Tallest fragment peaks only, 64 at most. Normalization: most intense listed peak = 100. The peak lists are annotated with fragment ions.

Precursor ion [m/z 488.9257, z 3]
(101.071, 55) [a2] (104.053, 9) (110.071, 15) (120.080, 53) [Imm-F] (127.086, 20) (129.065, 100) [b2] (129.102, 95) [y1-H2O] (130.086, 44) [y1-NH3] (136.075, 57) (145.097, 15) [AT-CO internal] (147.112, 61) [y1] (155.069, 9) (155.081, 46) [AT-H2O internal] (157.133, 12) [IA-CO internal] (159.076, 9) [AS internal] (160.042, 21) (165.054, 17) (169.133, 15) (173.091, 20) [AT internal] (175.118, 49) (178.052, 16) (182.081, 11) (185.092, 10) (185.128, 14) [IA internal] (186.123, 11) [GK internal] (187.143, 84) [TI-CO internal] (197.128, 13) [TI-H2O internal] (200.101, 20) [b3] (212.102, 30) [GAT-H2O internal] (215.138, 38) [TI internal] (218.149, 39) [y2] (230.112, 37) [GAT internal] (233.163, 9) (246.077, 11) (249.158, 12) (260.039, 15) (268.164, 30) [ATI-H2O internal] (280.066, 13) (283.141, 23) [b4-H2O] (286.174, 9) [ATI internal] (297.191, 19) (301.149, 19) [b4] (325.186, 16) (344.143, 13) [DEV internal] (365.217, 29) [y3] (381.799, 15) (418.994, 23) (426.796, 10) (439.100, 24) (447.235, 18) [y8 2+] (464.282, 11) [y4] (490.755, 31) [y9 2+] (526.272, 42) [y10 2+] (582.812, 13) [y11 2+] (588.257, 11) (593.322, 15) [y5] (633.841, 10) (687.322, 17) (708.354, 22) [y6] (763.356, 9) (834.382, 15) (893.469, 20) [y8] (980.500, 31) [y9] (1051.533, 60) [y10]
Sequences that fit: {"AGATIASGKDEVFAK": "99%"}
PTMs: none | Molecular formula: C64H105N17O22 | Calculated mass: 1463.7620 Da | Mass error: -4.6 ppm | Bond coverage: 12 of 14 | Source protein: Alanine dehydrogenase (ald, A0A0K2G9F4) | Protein's organism: Nitrospira moscoviensis | Measured neutral mass: 1463.755 Da

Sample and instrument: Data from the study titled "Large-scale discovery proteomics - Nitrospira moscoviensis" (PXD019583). Taxon: Nitrospira moscoviensis. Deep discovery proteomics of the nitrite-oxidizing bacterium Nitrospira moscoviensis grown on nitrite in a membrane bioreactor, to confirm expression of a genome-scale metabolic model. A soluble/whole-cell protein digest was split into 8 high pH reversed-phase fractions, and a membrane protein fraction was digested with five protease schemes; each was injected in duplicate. Conditions of this sample: run type: fraction series; strain: M-1; genome: NZ_CP011801.1; material: cells; medium: NOB mineral salts medium with nitrite; setting: membrane bioreactor, steady state; extract: soluble protein fraction, high pH reversed-phase fractionated; fraction: high pH fraction 3. The proteins were cleaved with trypsin. Measurements were performed with Q Exactive as the instrument.